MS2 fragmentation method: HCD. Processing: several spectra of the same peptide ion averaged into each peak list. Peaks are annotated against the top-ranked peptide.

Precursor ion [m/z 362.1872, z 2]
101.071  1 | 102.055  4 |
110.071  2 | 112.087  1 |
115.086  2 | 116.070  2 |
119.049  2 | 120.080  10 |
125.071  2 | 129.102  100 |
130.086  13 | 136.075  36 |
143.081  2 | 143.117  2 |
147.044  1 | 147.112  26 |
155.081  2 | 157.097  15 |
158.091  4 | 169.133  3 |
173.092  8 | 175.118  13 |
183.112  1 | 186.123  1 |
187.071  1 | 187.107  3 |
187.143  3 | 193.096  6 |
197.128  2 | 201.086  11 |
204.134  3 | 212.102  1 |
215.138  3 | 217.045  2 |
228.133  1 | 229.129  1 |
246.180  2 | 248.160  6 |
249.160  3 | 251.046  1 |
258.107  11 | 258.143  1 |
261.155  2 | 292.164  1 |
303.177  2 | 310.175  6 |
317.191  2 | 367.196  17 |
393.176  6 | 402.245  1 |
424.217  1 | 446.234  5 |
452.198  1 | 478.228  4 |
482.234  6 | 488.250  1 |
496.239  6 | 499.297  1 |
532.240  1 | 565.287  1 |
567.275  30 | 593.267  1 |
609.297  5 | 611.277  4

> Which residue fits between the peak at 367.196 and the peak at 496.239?
Observed difference: 129.043. Matching residue: glutamate (E). Residue mass: 129.043.

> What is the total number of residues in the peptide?
It contains 7 residues.

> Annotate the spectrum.
147.112 y1 | 310.175 y2 | 367.196 y3 | 496.239 y4 | 567.275 y5 | 157.097 b2 | 228.133 b3 | 130.086 y1-17 | 292.164 y2-18 | 478.228 y4-18 | 129.102 a2 | 173.092 int AE-28 | 187.071 int EG | 201.086 int AE | 258.107 int AEG | 102.055 imm E | 136.075 imm Y

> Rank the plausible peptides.
GVAEGYK (99%)

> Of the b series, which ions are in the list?
b2 and b3.

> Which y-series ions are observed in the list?
y1, y2, y3, y4 and y5.

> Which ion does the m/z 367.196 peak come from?
Peak m/z 367.196 -> y3: the last 3 residues (GYK), charge 1+.